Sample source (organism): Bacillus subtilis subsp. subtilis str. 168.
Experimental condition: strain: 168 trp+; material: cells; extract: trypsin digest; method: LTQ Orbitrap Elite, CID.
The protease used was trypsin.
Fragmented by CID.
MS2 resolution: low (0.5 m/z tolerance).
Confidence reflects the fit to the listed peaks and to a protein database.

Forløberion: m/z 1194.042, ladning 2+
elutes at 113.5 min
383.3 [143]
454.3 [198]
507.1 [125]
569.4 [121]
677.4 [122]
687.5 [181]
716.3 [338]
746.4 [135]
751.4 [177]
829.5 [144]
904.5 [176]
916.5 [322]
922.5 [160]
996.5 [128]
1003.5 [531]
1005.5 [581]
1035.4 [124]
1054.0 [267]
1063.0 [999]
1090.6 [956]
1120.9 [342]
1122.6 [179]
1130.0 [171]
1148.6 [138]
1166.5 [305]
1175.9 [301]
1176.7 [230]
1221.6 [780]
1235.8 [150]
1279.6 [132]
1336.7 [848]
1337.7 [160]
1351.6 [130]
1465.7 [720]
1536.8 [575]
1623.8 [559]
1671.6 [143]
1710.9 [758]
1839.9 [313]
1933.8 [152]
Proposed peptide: YVN(deam)GLESSAEDMSSSLFDAHVK
Estimated probability: 98%
Other possibilities: nothing close
Elemental formula: C102H155N25O39S
Cleavages seen: 17 of 21
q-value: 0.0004
Protein: Succinate dehydrogenase flavoprotein subunit (sdhA, P08065)
Organism: Bacillus subtilis
Measured neutral mass: 2386.069 Da
Residues whose order the peaks leave open: Y1-V2, G4-L5, H20-K22
Peaks accounted for: y3 (383.3); y4 (454.3); y5 (569.4); b6 (677.4); y6 (716.3); b7-H2O (746.4); y7 (829.5); b9-H2O (904.5); y8 (916.5); b9 (922.5); y19-H2O++ (996.5); y9 (1003.5); y19++ (1005.5); y20-H2O++ (1054.0); y20++ (1063.0); y10 (1090.6); b11-H2O (1148.6); b11 (1166.5); y11 (1221.6); b12-H2O (1279.6); y12 (1336.7); y12 isotope (1337.7); y13 (1465.7); y14 (1536.8); y15 (1623.8); b16 (1671.6); y16 (1710.9); y17 (1839.9); b18 (1933.8)